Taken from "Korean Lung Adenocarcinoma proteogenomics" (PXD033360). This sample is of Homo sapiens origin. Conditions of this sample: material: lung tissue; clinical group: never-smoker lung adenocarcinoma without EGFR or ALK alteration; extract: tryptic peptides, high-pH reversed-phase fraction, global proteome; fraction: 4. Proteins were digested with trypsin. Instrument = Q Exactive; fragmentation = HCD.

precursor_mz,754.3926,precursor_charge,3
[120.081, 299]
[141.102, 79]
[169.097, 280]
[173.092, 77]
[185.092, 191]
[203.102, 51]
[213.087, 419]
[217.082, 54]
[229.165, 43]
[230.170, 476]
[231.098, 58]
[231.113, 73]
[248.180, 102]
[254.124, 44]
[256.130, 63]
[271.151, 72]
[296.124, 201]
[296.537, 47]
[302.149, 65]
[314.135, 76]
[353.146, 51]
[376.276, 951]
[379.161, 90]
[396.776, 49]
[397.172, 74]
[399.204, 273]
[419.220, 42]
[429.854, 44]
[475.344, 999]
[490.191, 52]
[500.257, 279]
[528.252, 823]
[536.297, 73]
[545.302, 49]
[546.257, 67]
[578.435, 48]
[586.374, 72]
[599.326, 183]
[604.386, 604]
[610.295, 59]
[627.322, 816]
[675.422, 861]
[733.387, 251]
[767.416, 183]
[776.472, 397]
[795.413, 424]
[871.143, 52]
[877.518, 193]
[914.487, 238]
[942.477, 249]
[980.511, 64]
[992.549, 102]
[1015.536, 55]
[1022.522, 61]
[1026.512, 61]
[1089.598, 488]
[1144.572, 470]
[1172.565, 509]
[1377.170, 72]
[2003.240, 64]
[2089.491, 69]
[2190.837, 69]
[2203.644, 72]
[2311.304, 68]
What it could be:
1. NRQEVPAFTEPDTTAEVK[+229.1629] (99%)
Elemental formula: C95[13C]4H158N25[15N]O34
Calculated monoisotopic mass: 2260.1538 Da
Precursor mass error: +0.9 ppm
Explained intensity: 85%
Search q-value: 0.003
Source protein: Activating signal cointegrator 1 (TRIP4, Q15650)
Taxon: Homo sapiens
Observed mass: 2260.156 Da
Fragment annotation: {"immonium F": 120.08, "internal PA-CO": 141.10, "internal PA": 169.10, "internal TA": 173.09, "internal PD-CO": 185.09, "internal TT": 203.10, "internal PD": 213.09, "internal DT": 217.08, "cleaved tag": 230.17, "internal TE": 231.10, "b(2)-NH3": 254.12, "b(2)": 271.15, "internal PDT-H2O": 296.12, "internal PDT": 314.14, "y(1)": 376.28, "y(2)": 475.34, "a(4)": 500.26, "b(4)": 528.25, "y(8)-H2O^2": 536.30, "y(8)^2": 545.30, "internal PAFTE": 546.26, "y(3)-H2O": 586.37, "a(5)": 599.33, "y(3)": 604.39, "b(5)-NH3": 610.30, "b(5)": 627.32, "y(4)": 675.42, "a(7)": 767.42, "y(5)": 776.47, "b(7)": 795.41, "y(6)": 877.52, "a(8)": 914.49, "b(8)": 942.48, "y(7)": 992.55, "y(8)": 1089.60, "a(10)": 1144.57, "b(10)": 1172.57}